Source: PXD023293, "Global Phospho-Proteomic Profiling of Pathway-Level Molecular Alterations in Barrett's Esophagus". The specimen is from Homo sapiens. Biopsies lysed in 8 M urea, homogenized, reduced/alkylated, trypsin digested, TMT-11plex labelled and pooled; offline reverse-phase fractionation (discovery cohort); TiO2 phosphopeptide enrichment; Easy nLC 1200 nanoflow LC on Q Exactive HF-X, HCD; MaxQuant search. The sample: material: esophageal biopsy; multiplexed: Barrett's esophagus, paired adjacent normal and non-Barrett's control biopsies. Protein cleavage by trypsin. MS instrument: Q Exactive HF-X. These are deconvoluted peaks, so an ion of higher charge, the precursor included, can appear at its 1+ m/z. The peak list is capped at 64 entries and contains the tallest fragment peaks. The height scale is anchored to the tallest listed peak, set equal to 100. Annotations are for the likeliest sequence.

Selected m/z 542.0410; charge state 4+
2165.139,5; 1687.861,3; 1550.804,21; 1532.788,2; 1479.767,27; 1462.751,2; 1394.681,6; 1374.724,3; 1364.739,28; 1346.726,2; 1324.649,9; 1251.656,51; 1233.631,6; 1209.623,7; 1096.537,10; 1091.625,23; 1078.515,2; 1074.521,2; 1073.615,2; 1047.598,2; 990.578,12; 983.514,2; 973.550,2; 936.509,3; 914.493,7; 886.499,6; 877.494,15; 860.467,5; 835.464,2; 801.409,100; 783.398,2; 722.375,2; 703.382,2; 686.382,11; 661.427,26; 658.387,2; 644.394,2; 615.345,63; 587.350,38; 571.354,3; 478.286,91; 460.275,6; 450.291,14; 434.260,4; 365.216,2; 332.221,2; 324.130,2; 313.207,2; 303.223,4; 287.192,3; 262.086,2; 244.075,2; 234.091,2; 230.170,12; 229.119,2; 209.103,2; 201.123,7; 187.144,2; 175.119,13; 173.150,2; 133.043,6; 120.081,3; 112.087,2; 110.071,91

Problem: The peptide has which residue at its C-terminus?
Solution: Arginine, symbol R.

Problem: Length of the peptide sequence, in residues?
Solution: Number of residues: 14.

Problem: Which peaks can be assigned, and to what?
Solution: 110.071 imm H, 112.087 imm R-NH3, 120.081 imm F, 133.043 imm C(cam), 175.119 y1, 201.123 internal-LS, 209.103 internal-HA, 229.119 internal-DI, 230.170 intact tag, 234.091 internal-C[+57.0215]T-CO, 244.075 internal-C[+57.0215]T-H2O, 262.086 internal-C[+57.0215]T, 303.223 a1, 324.130 internal-HAD, 450.291 a2, 460.275 b2-H2O, 478.286 b2, 587.350 a3, 615.345 b3, 644.394 y3-NH3, 658.387 a4, 686.382 b4, 703.382 internal-SEK[+229.1629]E, 783.398 b5-H2O, 801.409 b5, 860.467 y5-NH3, 877.494 y5, 886.499 a6, 914.493 b6, 973.550 y6-NH3, 990.578 y6, 1073.615 y7-H2O, 1074.521 b7, 1091.625 y7, 1251.656 y8, 1346.726 y9-H2O, 1364.739 y9, 1462.751 y10-NH3, 1479.767 y10, 1532.788 y11-H2O, 1550.804 y11, 1687.861 y12, 2165.139 p

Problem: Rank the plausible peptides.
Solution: [+229.1629]-TFHADIC[+57.0215]TLSEK[+229.1629]ER [confident, 99%]

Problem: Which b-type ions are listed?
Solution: b2, b3, b4, b5, b6 and b7.